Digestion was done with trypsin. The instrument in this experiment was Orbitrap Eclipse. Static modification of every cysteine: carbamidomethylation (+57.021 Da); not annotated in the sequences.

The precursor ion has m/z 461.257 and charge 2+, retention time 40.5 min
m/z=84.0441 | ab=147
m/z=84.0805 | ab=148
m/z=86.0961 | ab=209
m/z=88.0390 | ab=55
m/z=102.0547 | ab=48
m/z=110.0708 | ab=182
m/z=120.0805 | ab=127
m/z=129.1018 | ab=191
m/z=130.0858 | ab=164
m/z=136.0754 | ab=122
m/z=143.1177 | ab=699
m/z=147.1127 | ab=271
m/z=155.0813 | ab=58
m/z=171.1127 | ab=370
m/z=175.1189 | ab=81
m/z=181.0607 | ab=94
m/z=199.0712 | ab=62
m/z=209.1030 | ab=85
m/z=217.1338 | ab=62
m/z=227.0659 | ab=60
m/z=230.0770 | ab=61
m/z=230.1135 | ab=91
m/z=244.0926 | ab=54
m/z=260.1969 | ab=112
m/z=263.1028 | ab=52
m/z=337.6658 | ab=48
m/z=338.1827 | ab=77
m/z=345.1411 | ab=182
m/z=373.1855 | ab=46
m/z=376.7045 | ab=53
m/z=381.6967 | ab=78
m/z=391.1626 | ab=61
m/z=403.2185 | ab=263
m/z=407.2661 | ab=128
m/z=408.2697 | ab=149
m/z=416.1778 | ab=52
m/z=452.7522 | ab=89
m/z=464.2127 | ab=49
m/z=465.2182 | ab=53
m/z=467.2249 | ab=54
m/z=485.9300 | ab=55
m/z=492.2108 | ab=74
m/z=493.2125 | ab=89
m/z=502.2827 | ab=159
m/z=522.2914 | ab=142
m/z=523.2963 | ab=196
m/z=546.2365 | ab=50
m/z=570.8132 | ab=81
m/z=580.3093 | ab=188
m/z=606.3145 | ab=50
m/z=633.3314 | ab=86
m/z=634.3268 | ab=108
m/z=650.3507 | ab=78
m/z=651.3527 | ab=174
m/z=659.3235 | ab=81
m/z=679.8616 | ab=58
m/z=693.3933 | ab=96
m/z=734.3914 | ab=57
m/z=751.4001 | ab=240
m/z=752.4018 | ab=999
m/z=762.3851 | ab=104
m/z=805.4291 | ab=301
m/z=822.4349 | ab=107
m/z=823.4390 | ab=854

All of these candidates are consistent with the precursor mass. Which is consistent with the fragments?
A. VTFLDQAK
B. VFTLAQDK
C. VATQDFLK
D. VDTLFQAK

Candidate C: VATQDFLK.

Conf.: 99%
Fragment matches: a(2) = 143.12, b(2) = 171.11, y(1) = 147.11, y(6) = 751.40, imm. L/I = 86.10, y(1)-H2O = 129.10, int. TQD = 345.14, y(1)-NH3 = 130.09, imm. K-NH3 = 84.08, imm. Q-NH3 = 84.04, y(4) = 522.29, y(3) = 407.27, imm. F = 120.08, y(2) = 260.20, y(7) = 822.43, y(5) = 650.35, int. TQDF = 492.21, int. QDF = 391.16, imm. D = 88.04, int. ATQD = 416.18